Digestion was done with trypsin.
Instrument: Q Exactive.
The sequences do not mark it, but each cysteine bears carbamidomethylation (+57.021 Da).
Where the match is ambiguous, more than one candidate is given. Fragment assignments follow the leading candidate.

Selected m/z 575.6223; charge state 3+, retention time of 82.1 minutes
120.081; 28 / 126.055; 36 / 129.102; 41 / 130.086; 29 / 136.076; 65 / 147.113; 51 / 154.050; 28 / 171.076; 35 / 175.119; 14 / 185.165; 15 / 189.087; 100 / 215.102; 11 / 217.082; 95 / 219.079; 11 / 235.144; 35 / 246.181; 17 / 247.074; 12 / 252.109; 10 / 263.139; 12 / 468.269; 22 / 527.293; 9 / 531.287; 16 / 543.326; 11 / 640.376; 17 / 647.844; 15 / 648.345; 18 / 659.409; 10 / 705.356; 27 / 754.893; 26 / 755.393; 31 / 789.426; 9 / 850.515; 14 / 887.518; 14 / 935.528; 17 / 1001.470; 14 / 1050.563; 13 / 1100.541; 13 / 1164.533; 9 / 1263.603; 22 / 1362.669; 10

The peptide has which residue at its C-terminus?
It is lysine (K).

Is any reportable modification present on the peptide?
No, there is none to report.

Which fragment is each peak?
ion	m/z
y1-H2O	129.102
y1-NH3	130.086
immonium Y	136.076
y1	147.113
a2	189.087
internal VD	215.102
b2	217.082
internal DM-CO	219.079
internal YV-CO	235.144
y2	246.181
internal DM	247.074
internal YV	263.139
y7²⁺	468.269
internal IRQE	527.293
y10²⁺	647.844
y10²⁺ iso1	648.345
y11²⁺	705.356
y12²⁺	754.893
y12²⁺ iso1	755.393
y7	935.528
y8	1050.563

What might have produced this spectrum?
SEVDMLDIRQEYVK (confident, 99%)